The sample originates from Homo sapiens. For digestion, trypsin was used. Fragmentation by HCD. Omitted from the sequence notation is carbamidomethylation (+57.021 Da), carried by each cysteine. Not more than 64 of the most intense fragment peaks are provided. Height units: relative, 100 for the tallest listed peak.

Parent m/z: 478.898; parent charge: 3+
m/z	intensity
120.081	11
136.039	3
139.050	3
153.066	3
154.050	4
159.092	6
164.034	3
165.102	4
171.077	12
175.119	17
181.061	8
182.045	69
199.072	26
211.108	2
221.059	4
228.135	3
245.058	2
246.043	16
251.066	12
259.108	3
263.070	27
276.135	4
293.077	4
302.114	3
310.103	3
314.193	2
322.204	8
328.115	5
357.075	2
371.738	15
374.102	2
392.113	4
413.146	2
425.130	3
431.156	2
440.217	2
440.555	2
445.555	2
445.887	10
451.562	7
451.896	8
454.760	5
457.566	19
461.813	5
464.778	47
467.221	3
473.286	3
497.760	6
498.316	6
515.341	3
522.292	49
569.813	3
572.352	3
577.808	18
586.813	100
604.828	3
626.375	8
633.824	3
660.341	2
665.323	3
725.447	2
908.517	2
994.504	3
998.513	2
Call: DM(+15.99)EDWVQAIRR (prob. 0.99)
PTMs: oxidation on M2
Formula: C60H95N19O20S
Calculated mass: 1433.6721 Da
Bonds covered: 8 of 10
Protein: Rho GTPase-activating protein 22 (ARHGAP22, Q7Z5H3)
Residues: 132-142
Protein's organism: Homo sapiens
Order taken from the database: A8-R10
Marked peaks: 175.119 (y1), 515.341 (y4), 322.204 (y5^2), 371.738 (y6^2), 464.778 (y7^2), 522.292 (y8^2), 586.813 (y9^2), 440.555 (y10^3), 263.070 (b2), 392.113 (b3), 314.193 (y2-NH3), 498.316 (y4-NH3), 626.375 (y5-NH3), 725.447 (y6-NH3), 577.808 (y9-H2O^2), 199.072 (b2-CH4SO), 245.058 (b2-H2O), 328.115 (b3-CH4SO), 374.102 (b3-H2O), 457.566 (prec-CH4SO^3), 228.135 (int. VQ), 302.114 (int. DW), 413.146 (int. EDW-H2O), 431.156 (int. EDW), 159.092 (Imm-W)